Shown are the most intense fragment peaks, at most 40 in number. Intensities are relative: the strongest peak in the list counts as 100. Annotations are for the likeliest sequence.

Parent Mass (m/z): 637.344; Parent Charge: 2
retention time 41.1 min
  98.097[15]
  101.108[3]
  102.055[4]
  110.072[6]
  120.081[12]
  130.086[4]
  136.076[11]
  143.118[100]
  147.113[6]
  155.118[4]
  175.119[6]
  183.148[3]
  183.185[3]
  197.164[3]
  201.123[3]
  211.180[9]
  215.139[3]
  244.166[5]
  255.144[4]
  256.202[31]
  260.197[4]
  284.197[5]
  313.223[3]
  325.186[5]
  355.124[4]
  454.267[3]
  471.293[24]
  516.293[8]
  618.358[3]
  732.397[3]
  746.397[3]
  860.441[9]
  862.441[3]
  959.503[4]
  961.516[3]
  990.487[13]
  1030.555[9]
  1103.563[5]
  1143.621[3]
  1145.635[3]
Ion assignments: 147.113 y_1; 260.197 y_2; 471.293 y_4; 618.358 y_5; 732.397 y_6; 990.487 y_8; 1103.563 y_9; 284.197 b_2; 130.086 y_1-NH3; 454.267 y_4-NH3; 143.118 a_1; 256.202 a_2; 325.186 int(PNI); 101.108 imm K; 102.055 imm E; 120.081 imm F
Potential peptides:
#1 [Carbamidomethyl]-IIEENFPNIK (0.45)
#2 [Carbamidomethyl]-IIEENFPNLK (0.45)
The sequence fits with Ile and with Leu.
Precursor neutral mass: 1272.673 Da

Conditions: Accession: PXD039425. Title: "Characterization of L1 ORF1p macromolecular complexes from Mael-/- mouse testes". organism=Mus musculus. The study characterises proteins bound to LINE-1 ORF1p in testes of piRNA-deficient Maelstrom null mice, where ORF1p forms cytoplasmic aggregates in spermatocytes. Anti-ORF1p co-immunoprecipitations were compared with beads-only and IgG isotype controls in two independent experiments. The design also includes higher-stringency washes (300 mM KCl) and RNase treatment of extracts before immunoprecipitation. Peptides were generated by digestion with trypsin. Instrument and fragmentation method: Q Exactive, HCD.